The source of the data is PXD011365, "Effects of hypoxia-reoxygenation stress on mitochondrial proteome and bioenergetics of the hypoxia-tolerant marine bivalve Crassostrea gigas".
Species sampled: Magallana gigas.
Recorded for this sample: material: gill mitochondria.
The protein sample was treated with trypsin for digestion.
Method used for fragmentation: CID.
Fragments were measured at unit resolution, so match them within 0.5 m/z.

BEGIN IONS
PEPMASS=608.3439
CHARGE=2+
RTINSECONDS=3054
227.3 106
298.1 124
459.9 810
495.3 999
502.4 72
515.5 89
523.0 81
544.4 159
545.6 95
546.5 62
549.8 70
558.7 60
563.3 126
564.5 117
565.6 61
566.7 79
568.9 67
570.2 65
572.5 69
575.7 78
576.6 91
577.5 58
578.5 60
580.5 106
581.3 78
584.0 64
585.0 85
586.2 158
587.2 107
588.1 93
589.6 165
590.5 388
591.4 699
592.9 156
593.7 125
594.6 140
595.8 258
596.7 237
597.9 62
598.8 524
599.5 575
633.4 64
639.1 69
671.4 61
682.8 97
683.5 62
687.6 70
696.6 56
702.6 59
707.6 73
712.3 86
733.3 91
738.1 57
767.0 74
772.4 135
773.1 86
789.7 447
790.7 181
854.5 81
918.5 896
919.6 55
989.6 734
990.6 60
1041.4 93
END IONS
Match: ILAPM[+31.9898]LAEAVR
Confidence in the match: high, 85%
Alternative assignments: anything else (very low, 15%)
Modifications: dioxidation on M5 | Monoisotopic mass: 1214.6693 Da | Intensity explained: 39% | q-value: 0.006 | Neutral mass: 1214.673 Da | Residues the ladder does not order: P4-L6, A7-R11
Fragment annotation: b2 227.3 | b3 298.1 | y8++ 459.9 | y9++ 495.3 | parent-H2O++ 599.5 | b6 671.4 | y8 918.5 | y8 iso1 919.6 | y9 989.6 | y9 iso1 990.6